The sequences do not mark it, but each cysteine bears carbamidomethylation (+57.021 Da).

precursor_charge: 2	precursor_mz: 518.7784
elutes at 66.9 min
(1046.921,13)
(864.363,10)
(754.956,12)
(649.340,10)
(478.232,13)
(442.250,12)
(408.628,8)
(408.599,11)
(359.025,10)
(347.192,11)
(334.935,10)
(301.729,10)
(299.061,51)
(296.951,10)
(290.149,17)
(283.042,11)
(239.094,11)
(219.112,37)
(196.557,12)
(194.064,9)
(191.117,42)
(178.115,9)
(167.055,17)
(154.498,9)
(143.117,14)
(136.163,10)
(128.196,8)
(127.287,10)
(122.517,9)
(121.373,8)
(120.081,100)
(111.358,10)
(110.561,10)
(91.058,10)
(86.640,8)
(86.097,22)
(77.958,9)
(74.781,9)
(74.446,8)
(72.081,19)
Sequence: FAAVGIMAEK
Posterior probability: 0.90
Calculated mass: 1035.5423 Da
Bond coverage: 4 of 9
Observed mass: 1035.542 Da
Assignments:
(1046.921,13) ?
(864.363,10) ?
(754.956,12) ?
(649.340,10) ?
(478.232,13) y4
(442.250,12) ?
(408.628,8) ?
(408.599,11) ?
(359.025,10) ?
(347.192,11) y3
(334.935,10) ?
(301.729,10) ?
(299.061,51) ?
(296.951,10) ?
(290.149,17) b3
(283.042,11) ?
(239.094,11) ?
(219.112,37) b2
(196.557,12) ?
(194.064,9) ?
(191.117,42) a2
(178.115,9) ?
(167.055,17) ?
(154.498,9) ?
(143.117,14) ?
(136.163,10) ?
(128.196,8) ?
(127.287,10) ?
(122.517,9) ?
(121.373,8) ?
(120.081,100) imm F
(111.358,10) ?
(110.561,10) ?
(91.058,10) ?
(86.640,8) ?
(86.097,22) imm L/I
(77.958,9) ?
(74.781,9) ?
(74.446,8) ?
(72.081,19) imm V

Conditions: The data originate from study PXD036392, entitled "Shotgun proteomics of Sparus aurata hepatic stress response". Derived from Sparus aurata. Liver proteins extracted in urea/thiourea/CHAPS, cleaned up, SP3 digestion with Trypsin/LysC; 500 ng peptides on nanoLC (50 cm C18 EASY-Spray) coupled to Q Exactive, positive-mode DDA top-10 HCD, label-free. Sample conditions: material: liver; trial: net handling; time: 45 days. Digestion of the proteins employed trypsin. MS/MS acquired on Q Exactive.